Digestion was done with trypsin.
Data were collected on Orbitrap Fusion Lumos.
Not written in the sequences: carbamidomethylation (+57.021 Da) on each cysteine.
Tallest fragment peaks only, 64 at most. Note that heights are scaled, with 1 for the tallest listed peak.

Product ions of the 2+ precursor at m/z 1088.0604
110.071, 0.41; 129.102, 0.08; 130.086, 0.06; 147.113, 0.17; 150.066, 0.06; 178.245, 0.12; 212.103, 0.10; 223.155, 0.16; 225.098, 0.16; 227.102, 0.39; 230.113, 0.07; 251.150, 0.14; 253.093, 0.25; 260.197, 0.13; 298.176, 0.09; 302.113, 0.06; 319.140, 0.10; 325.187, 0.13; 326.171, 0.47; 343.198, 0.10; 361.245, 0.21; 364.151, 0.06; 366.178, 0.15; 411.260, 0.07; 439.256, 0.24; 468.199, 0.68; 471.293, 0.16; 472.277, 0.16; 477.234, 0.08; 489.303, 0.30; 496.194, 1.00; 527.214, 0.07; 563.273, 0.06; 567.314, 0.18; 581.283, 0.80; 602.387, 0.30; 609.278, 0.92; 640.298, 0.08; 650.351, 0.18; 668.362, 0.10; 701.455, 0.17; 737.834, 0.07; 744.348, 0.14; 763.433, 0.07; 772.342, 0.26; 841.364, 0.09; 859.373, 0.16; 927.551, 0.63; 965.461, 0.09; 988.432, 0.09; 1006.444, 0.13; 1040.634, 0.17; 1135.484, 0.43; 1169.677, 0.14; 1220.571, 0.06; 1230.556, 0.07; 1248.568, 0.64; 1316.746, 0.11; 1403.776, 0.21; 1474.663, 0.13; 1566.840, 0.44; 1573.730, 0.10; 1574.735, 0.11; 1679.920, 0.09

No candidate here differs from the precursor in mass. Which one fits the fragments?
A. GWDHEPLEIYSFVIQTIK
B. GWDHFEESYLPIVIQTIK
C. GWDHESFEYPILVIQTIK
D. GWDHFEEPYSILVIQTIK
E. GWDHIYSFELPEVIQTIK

GWDHIYSFELPEVIQTIK (E). Series b and y, matched ions: 11 for A, 11 for B, 11 for C, 11 for D and 23 for E.

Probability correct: 99%
Annotation: b4 496.194, b5 609.278, a5 581.283, a4 468.199, b10 1248.568, y8 927.551, internal PEV 326.171, y13 1566.840, b9 1135.484, Imm-H 110.071, internal PE 227.102, y5 602.387, y4 489.303, b6 772.342, internal DH 253.093, internal LPEV 439.256, y3 361.245, y12 1403.776, internal PEVIQ 567.314, y1 147.113, y6 701.455, y9 1040.634, b7 859.373, y4-H2O 471.293, y4-NH3 472.277, internal DH-CO 225.098, internal HI-CO 223.155, internal DHI 366.178, internal HI 251.150, y10 1169.677, a6 744.348, b8 1006.444, b12 1474.663, internal IQT-H2O 325.187, y2 260.197, y11 1316.746, b13 iso1 1574.735, internal PEVIQT 668.362, internal QT-H2O 212.103, internal IQT 343.198, b13 1573.730, y14 1679.920, b7-H2O 841.364, b8-H2O 988.432, y1-H2O 129.102, internal SFEL 477.234, b10-H2O 1230.556, b12^2+ 737.834, internal QT 230.113, internal YSFE 527.214, internal SFE 364.151, a10 1220.571, y1-NH3 130.086, internal WD 302.113